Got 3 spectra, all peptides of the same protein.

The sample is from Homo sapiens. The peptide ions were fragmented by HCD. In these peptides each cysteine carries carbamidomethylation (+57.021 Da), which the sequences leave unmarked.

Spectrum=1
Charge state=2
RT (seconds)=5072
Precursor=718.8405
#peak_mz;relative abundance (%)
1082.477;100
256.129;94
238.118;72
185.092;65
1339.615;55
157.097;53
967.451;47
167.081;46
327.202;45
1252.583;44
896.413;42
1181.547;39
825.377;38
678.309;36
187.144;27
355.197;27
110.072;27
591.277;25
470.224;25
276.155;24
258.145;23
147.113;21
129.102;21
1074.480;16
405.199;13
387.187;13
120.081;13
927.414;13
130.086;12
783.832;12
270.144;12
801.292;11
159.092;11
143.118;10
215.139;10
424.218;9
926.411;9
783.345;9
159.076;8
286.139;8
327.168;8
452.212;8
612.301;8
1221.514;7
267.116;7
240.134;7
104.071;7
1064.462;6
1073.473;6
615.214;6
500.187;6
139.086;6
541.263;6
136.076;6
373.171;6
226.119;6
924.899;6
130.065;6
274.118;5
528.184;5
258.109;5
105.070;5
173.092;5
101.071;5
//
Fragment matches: 147.113: y1 +K | 276.155: y2 +E | 405.199: y3 +E | 591.277: y4 +W | 678.309: y5 +S | 825.377: y6 +F | 896.413: y7 +A | 967.451: y8 +A | 1082.477: y9 +D | 1181.547: y10 +V | 1252.583: y11 +A | 1339.615: y12 +S | 185.092: b2 +PS | 256.129: b3 +A | 355.197: b4 +V | 470.224: b5 +D | 541.263: b6 +A | 612.301: b7 +A | 129.102: y1-18 | 130.086: y1-17 | 258.145: y2-18 | 387.187: y3-18 | 1064.462: y9-18 | 167.081: b2-18 | 238.118: b3-18 | 452.212: b5-18 | 157.097: a2 | 327.202: a4 | 159.076: internal SA | 258.109: internal DAA | 274.118: internal SW | 286.139: internal AVD | 373.171: internal SAVD | 120.081: F immonium | 159.092: W immonium
Candidates, best first:
* PSAVDAAFSWEEK (99%)

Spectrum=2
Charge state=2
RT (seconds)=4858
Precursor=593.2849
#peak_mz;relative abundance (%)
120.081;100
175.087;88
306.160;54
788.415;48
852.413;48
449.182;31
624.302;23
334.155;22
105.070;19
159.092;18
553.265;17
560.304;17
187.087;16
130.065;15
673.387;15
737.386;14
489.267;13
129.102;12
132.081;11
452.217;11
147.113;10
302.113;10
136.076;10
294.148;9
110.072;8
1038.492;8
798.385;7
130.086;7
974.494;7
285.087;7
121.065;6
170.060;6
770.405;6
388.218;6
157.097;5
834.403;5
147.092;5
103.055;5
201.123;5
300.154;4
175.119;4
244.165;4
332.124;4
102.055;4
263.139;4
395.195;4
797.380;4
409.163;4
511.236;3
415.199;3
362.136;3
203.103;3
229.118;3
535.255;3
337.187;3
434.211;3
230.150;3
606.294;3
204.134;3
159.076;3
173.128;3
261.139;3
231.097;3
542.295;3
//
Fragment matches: 147.113: y1 +K | 294.148: y2 +M(ox) | 395.195: y3 +T | 452.217: y4 +G | 553.265: y5 +T | 624.302: y6 +A | 737.386: y7 +L | 852.413: y8 +D | 1038.492: y9 +W | 334.155: b2 +FW | 449.182: b3 +D | 129.102: y1-18 | 130.086: y1-17 | 230.150: y2-64 | 388.218: y4-64 | 434.211: y4-18 | 489.267: y5-64 | 535.255: y5-18 | 560.304: y6-64 | 606.294: y6-18 | 673.387: y7-64 | 788.415: y8-64 | 834.403: y8-18 | 974.494: y9-64 | 511.236: y9-17(2+) | 306.160: a2 | 159.076: internal TG | 201.123: internal DL-28 | 229.118: internal DL | 300.154: internal DLA | 302.113: internal WD | 415.199: internal WDL | 120.081: F immonium | 159.092: W immonium
Candidates, best first:
* FWDLATGTM(ox)K (99%)

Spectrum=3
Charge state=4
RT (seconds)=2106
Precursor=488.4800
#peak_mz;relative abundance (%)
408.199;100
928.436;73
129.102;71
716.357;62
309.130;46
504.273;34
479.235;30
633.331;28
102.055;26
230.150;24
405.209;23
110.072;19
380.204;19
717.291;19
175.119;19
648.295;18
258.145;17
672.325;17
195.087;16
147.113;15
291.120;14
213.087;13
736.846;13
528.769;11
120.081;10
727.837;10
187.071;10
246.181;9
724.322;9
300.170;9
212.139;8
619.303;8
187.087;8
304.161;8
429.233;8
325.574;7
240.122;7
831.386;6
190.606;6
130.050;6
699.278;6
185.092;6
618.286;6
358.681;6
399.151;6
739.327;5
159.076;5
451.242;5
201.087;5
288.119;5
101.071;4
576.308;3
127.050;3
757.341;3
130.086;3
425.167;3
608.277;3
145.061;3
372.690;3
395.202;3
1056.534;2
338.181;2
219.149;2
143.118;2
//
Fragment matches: 175.119: y1 +R | 304.161: y2 +E | 405.209: y3 +T | 504.273: y4 +V | 619.303: y5 +D | 716.357: y6 +P | 358.681: y6(2+) | 831.386: y7 +D | 928.436: y8 +P | 1056.534: y9 +K | 528.769: y9(2+) | 672.325: y12(2+) +GET | 736.846: y13(2+) +E | 195.087: b2 +HG | 309.130: b3 +N | 408.199: b4 +V | 479.235: b5 +A | 240.122: b5(2+) | 608.277: b6 +E | 618.286: b12(2+) | 724.322: b14(2+) +PD | 727.837: y13-18(2+) | 291.120: b3-18 | 380.204: a4 | 451.242: a5 | 159.076: internal EG-28 | 185.092: internal PD-28 | 187.071: internal EG | 201.087: internal AE | 212.139: internal TK-18 | 213.087: internal PD | 230.150: internal TK | 288.119: internal GET | 425.167: internal PDPD | 102.055: E immonium | 110.072: H immonium
Candidates, best first:
* HGNVAEGETKPDPDVTER (90%)

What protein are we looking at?
Hemopexin (HPX, P02790).

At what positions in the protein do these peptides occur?
HGNVAEGETKPDPDVTER (32-49), FWDLATGTMK (169-178), PSAVDAAFSWEEK (305-317).

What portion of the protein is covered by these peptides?
Of 462 residues, they cover 41 (9%).